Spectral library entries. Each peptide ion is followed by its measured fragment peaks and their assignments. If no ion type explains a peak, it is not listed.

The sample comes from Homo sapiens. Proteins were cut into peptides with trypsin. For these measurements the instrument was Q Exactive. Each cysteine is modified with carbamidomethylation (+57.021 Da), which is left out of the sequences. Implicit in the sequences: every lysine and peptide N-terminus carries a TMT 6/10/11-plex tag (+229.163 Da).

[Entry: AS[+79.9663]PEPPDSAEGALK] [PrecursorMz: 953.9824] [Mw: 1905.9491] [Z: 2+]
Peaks
230.169 / 94 [cleaved tag]
273.211 / 19 [a1]
301.206 / 24 [b1]
310.139 / 8 [internal PPD]
370.227 / 100 [b2-98]
376.274 / 40 [y1]
440.210 / 7 [a2]
468.204 / 10 [b2]
489.357 / 16 [y2]
560.395 / 6 [y3]
596.322 / 25 [b4-98]
597.249 / 8 [internal PPDSAE]
607.334 / 14 [y10(2+)]
617.417 / 22 [y4]
666.304 / 5 [a4]
694.298 / 9 [b4]
746.461 / 8 [y5]
904.523 / 26 [y7]
904.990 / 25 [parent-98(2+)]
905.457 / 11 [b7-98]
1116.607 / 11 [y9]
1192.567 / 4 [b10-98]
1195.647 / 7 [y10-18]
1213.658 / 46 [y10]
1439.753 / 8 [y12]
Match confidence: 0.99

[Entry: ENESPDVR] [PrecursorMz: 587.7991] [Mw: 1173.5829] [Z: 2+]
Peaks
112.087 / 3 [immonium R-17]
157.108 / 2 [y1-18]
158.092 / 9 [y1-17]
175.119 / 38 [y1]
185.092 / 2 [internal SP]
213.087 / 8 [internal PD]
230.170 / 14 [cleaved tag]
244.092 / 2 [internal NE]
256.177 / 1 [y2-18]
257.160 / 10 [y2-17]
274.187 / 100 [y2]
300.119 / 2 [internal SPD]
312.155 / 2 [internal PDV]
331.124 / 1 [internal NES]
331.217 / 8 [a1]
359.212 / 10 [b1]
372.187 / 2 [y3-17]
445.261 / 3 [a2]
469.241 / 4 [y4-17]
473.255 / 9 [b2]
486.268 / 1 [y4]
573.298 / 5 [y5]
574.303 / 11 [a3]
602.297 / 16 [b3]
661.334 / 6 [a4]
671.321 / 4 [b4-18]
689.329 / 15 [b4]
786.376 / 1 [b5]
816.384 / 3 [y7]
883.403 / 2 [b6-18]
884.383 / 1 [b6-17]
901.407 / 29 [b6]
Match confidence: 0.99